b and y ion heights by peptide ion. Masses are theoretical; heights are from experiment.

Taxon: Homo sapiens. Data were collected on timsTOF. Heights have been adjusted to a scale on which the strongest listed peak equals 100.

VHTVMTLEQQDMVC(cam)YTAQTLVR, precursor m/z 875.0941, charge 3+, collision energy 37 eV
- 687.4148	100 "y6"
- 788.4625	77 "y7"
- 641.8085	66 "b11 2+"
- 556.2819	62 "y9 2+"
- 1111.5565	58 "y9"
- 951.5258	53 "y8"
- 456.2364	52 "b8 2+"
- 488.3191	45 "y4"
- 669.3389	45 "b6"
- 707.3287	43 "b12 2+"
- 584.2950	43 "b10 2+"
- 911.4655	40 "b8"
- 605.8161	37 "y10 2+"
- 782.4229	35 "b7"
- 338.1823	34 "b3"
- 387.2714	34 "y3"
- 616.3777	32 "y5"
- 476.2665	32 "y8 2+"
- 856.9084	31 "y14 2+"
- 968.9337	29 "b16 2+"
- 1039.5240	25 "b9"
- 1210.6249	25 "y10"
- 437.2507	24 "b4"
- 671.3363	24 "y11 2+"
- 756.8629	24 "b13 2+"
- 1068.4816	23 "b18 2+"
- 792.8791	22 "y13 2+"
- 237.1346	22 "b2"
- 836.8782	22 "b14 2+"
- 1028.4955	21 "y17 2+"
- 568.2912	20 "b5"
- 274.1874	20 "y2"
- 1341.6654	19 "y11"
- 921.4297	19 "y15 2+"
- 918.4099	17 "b15 2+"
- 1413.6501	16 "b12"
- 1004.4523	15 "b17 2+"
- 1167.5826	11 "b10"
- 1282.6096	9 "b11"
- 394.7349	7 "y7 2+"
- 1512.7185	7 "b13"

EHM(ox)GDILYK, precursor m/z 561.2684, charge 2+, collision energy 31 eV
- 310.1761	100 "y2"
- 423.2602	70 "y3"
- 267.1088	67 "b2"
- 414.1442	66 "b3"
- 855.4280	61 "y7"
- 586.1926	51 "b5"
- 812.3607	47 "b7"
- 536.3442	41 "y4"
- 699.2767	29 "b6"
- 708.3926	29 "y6"

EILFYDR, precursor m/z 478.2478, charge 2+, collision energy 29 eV
- 713.3617	100 "y5"
- 600.2776	96 "y4"
- 453.2092	52 "y3"
- 243.1339	27 "b2"
- 826.4457	16 "y6"
- 503.2864	14 "b4"

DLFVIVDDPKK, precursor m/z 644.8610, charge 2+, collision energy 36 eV
- 475.2551	100 "b4"
- 701.3828	79 "y6"
- 372.2605	73 "y3"
- 602.3144	69 "y5"
- 1060.6038	66 "y9"
- 487.2875	64 "y4"
- 376.1867	55 "b3"
- 814.4669	55 "y7"
- 913.5353	32 "y8"

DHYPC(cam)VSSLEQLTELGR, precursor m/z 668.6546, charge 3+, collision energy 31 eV
- 688.3988	100 "y6"
- 946.3723	96 "b8"
- 408.7323	92 "y7 2+"
- 474.2671	62 "y4"
- 859.3403	61 "b7"
- 529.7957	60 "y9 2+"
- 575.3148	60 "y5"
- 658.7824	54 "b11 2+"
- 513.2092	50 "b4"
- 945.5000	46 "y8"
- 530.2318	45 "b9 2+"
- 746.3772	42 "y13 2+"
- 816.4574	38 "y7"
- 594.7531	34 "b10 2+"
- 1059.4564	22 "b9"
- 1145.6161	9 "y10"
- 772.3083	8 "b6"

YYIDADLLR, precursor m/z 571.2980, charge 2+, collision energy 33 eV
- 815.4622	100 "y7"
- 702.3781	65 "y6"
- 587.3511	48 "y5"
- 401.2871	31 "y3"
- 327.1339	26 "b2"
- 978.5255	26 "y8"
- 288.2030	18 "y2"
- 516.3140	17 "y4"

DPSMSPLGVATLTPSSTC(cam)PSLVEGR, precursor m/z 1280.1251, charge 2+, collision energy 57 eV
- 518.1915	100 "b5"
- 1105.5306	97 "y10"
- 1169.5870	81 "b12"
- 1289.6155	72 "y12"
- 1018.4986	65 "y9"
- 884.4182	62 "b9"
- 757.4203	59 "y7"
- 460.2514	51 "y4"
- 955.4553	46 "b10"
- 1270.6348	30 "b13"

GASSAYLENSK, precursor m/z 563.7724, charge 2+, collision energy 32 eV
- 537.2303	100 "b6"
- 590.3144	98 "y5"
- 980.4319	78 "b10"
- 650.3144	68 "b7"
- 779.3570	47 "b8"
- 911.4469	39 "y8"
- 753.3777	33 "y6"
- 824.4149	23 "y7"
- 998.4789	19 "y9"

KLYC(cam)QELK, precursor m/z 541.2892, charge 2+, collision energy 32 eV
- 677.3287	100 "y5"
- 840.3920	62 "y6"
- 953.4761	49 "y7"
- 935.4655	45 "b7"
- 389.2395	44 "y3"
- 822.3815	34 "b6"
- 405.2496	26 "b3"
- 517.2980	18 "y4"
- 565.2803	14 "b4"
- 260.1969	14 "y2"
- 242.1863	13 "b2"
- 693.3389	8 "b5"

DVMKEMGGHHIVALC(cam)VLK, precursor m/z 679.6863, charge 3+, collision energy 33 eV
- 667.8209	100 "b12 2+"
- 717.8890	74 "y13 2+"
- 519.2960	66 "y4"
- 759.8814	65 "b14 2+"
- 652.3688	62 "y12 2+"
- 782.4103	62 "y14 2+"
- 911.9781	61 "y16 2+"
- 603.2807	58 "b5"
- 703.3394	57 "b13 2+"
- 915.5696	50 "y8"
- 703.4171	38 "y6"
- 734.3212	34 "b6"
- 985.4230	31 "b9"
- 791.3427	27 "b7"
- 846.4578	27 "y15 2+"
- 1052.6285	16 "y9"
- 802.4855	7 "y7"
- 1189.6874	7 "y10"

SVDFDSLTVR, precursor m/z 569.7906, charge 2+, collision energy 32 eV
- 690.3781	100 "y6"
- 952.4734	97 "y8"
- 488.3191	77 "y4"
- 837.4465	64 "y7"
- 375.2350	63 "y3"
- 302.1347	61 "b3"
- 575.3511	49 "y5"

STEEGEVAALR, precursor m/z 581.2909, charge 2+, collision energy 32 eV
- 447.1722	100 "b4"
- 359.2401	78 "y3"
- 430.2773	78 "y4"
- 715.4097	76 "y7"
- 529.3456	74 "y5"
- 844.4523	66 "y8"
- 658.3882	62 "y6"
- 973.4949	48 "y9"
- 633.2362	12 "b6"

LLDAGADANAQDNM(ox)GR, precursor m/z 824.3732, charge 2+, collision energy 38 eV
- 342.2024	100 "b3"
- 541.2980	89 "b6"
- 1421.5710	82 "y14"
- 1107.4484	76 "y10"
- 1235.5070	61 "y12"
- 656.3250	59 "b7"
- 232.1404	55 "y2"
- 1178.4855	36 "y11"